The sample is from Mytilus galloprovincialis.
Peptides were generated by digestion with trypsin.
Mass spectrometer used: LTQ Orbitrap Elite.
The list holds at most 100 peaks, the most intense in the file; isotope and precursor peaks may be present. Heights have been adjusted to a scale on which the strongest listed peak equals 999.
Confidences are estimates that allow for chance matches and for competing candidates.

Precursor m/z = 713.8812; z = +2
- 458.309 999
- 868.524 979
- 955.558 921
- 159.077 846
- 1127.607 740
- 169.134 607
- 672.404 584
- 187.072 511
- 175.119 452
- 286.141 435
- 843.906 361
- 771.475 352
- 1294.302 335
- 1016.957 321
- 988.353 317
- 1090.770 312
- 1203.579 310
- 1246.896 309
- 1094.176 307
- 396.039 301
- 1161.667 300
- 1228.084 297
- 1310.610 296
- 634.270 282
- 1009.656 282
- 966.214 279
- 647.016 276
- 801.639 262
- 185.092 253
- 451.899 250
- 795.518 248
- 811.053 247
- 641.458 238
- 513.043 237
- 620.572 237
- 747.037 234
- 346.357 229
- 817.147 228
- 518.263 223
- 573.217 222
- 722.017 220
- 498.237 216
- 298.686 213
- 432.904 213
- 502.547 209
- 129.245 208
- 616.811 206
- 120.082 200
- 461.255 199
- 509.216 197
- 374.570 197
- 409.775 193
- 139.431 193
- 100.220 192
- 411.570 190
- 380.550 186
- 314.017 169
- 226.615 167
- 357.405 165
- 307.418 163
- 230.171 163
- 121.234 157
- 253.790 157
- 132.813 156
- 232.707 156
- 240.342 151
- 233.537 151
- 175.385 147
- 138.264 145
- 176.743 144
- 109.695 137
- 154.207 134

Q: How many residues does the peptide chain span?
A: Its length is 14 residues.

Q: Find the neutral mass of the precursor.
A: Neutral mass: 1425.748 Da; formula: (m/z − 1.00728) × 2.

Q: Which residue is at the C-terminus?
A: The residue is arginine (R).

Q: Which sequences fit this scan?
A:
1) DALGDSPVVDAIVR (confidence 99%)

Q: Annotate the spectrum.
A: 175.119 y1; 458.309 y4; 672.404 y6; 771.475 y7; 868.524 y8; 955.558 y9; 1127.607 y11; 187.072 b2; 159.077 a2; 286.141 internal LGD

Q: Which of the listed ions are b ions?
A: b2.

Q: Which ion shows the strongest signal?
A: Peak m/z 458.309 -> y4: the last 4 residues (AIVR), charge 1+.